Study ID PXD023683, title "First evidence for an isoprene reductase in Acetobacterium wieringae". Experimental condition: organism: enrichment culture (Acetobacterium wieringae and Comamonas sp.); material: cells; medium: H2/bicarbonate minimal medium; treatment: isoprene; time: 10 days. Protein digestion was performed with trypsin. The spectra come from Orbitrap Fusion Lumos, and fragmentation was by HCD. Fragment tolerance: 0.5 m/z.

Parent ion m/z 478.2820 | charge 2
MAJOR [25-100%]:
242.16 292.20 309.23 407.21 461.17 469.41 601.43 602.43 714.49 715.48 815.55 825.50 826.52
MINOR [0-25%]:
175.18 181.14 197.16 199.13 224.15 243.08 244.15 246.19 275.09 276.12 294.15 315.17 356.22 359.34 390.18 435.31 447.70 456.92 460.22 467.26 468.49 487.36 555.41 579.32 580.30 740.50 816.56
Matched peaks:
- b2-H2O, 224.15
- b2, 242.16
- y2, 246.19
- y3, 359.34
- parent-H2O++, 469.41
- y4, 487.36
- b5-H2O, 579.32
- b5-NH3, 580.30
- y5, 601.43
- y5 13C, 602.43
- y6, 714.49
- y6 13C, 715.48
- y7, 815.55
- y7 13C, 816.56
Suggested sequence: [Carbamyl]-PTINQLVK (prob. 65%)